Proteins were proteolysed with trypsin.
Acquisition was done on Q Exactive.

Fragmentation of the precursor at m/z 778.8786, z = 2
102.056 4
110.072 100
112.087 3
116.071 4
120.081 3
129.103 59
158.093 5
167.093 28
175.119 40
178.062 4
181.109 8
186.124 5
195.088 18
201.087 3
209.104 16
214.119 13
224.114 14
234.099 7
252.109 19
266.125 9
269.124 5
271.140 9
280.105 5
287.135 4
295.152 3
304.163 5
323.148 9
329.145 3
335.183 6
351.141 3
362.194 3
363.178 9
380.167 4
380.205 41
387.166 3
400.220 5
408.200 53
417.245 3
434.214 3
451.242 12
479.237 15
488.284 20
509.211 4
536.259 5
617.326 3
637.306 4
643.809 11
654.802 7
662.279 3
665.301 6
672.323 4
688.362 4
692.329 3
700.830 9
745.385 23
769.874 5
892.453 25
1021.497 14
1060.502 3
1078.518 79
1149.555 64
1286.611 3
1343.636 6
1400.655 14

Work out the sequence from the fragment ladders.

The 2+ precursor ion, m/z 778.8786, has neutral mass 1555.743 Da.

y fragments, read from the C-terminus, starting with one water and one proton (19.018):
y1 175.119: +156.101 = R
y2 304.163: +129.044 = E
y3 417.245: +113.082 = L/I
y4 488.284: +71.039 = A
y5 617.326: +129.042 = E
y6 688.362: +71.036 = A
y7 745.385: +57.023 = G
y8 892.453: +147.068 = F
y9 1021.497: +129.044 = E
y10 1078.518: +57.021 = G
y11 1149.555: +71.037 = A
y12 1286.611: +137.056 = H
y13 1343.636: +57.025 = G
y14 1400.655: +57.019 = G
Gap between the last y ion and the whole peptide (MH+): 156.09 = V with the terminal +57.02

b-ion ladder, read starting at the N-terminus, from a single proton (1.007):
b2 214.119: +213.112 = tentatively G + R, or N + V, order unknown
b3 271.140: +57.021 = G
b4 408.200: +137.060 = H
b5 479.237: +71.037 = A
b6 536.259: +57.022 = G
b7 665.301: +129.042 = E

This spectrum was matched to (+57.02)-VGGHAGEFGAEALER, which has a computed mass of 1555.738 Da. The steps do not tell L from I, so the letters chosen there are not shown by the ladders.

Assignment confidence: 0.90
Marked peaks:
ion	m/z
y1	175.119
y2	304.163
y3	417.245
y4	488.284
y5	617.326
y6	688.362
y7	745.385
y8	892.453
y9	1021.497
y10	1078.518
y11	1149.555
y12	1286.611
y12²⁺	643.809
y13	1343.636
y13²⁺	672.323
y14	1400.655
y14²⁺	700.830
b2	214.119
b3	271.140
b4	408.200
b5	479.237
b6	536.259
b7	665.301
y1-NH3	158.093
y2-NH3	287.135
y3-NH3	400.220
y10-H2O	1060.502
a1	129.103
a2	186.124
a4	380.205
a5	451.242
a7	637.306
prec-H2O²⁺	769.874
int(GH-CO)	167.093
int(HA-CO)	181.109
int(GH)	195.088
int(AE)	201.087
int(HA)	209.104
int(GGH)	252.109
int(GHA)	266.125
int(GGHA)	323.148
int(GAEA)	329.145
imm(E)	102.056
imm(H)	110.072
imm(R-NH3)	112.087
imm(F)	120.081